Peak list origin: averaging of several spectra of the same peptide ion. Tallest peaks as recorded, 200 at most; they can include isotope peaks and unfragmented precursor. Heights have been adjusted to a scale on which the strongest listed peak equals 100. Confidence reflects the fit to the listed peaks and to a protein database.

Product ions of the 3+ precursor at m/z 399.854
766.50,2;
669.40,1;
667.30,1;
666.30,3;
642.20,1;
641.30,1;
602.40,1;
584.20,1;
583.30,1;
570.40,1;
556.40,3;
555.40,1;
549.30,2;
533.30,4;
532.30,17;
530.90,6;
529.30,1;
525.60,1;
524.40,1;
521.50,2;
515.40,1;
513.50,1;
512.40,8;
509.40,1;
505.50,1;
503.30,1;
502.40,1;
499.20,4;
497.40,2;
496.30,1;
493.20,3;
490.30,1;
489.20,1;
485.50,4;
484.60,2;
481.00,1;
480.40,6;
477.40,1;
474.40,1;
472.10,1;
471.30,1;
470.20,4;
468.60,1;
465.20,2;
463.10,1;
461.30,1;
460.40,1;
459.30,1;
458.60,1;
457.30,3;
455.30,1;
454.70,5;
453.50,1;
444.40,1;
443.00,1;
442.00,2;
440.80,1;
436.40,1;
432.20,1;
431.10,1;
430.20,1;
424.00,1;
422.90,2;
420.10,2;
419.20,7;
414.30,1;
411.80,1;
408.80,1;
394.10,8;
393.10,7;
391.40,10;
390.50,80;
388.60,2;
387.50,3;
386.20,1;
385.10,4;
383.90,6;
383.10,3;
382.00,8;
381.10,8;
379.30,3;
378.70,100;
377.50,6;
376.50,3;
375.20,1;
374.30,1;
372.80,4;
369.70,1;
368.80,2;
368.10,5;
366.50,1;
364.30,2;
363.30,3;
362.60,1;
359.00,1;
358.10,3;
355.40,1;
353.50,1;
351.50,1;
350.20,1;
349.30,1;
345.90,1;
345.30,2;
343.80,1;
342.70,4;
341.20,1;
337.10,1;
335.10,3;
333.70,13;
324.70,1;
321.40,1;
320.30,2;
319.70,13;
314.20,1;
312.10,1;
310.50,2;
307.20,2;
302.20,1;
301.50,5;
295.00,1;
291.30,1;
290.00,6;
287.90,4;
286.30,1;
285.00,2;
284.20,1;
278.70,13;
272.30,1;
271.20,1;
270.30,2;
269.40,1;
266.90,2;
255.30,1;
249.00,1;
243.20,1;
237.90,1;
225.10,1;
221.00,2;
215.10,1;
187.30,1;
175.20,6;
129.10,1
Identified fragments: y1 at 175.20, b5++ at 333.70, b6-H2O++ at 381.10, y6++ at 383.90, b6++ at 390.50, y3 at 419.20, y3 isotope at 420.10, b7++ at 454.70, y7++ at 457.30, b8++ at 512.40, y8++ at 530.90, y4 at 532.30, y4 isotope at 533.30, b5 at 666.30, b5 isotope at 667.30
Candidate: HM[Oxidation]FPHLEDR (0.99)
Mods: oxidation on M2
Monoisotopic mass: 1196.5397 Da
From protein: Small ribosomal subunit protein mS47 (snr1, O74802)
Location: 240-248

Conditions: The biological source of the sample is Schizosaccharomyces pombe. Tandem mass spectra were obtained by CID. Fragment m/z values are accurate only to about 0.5.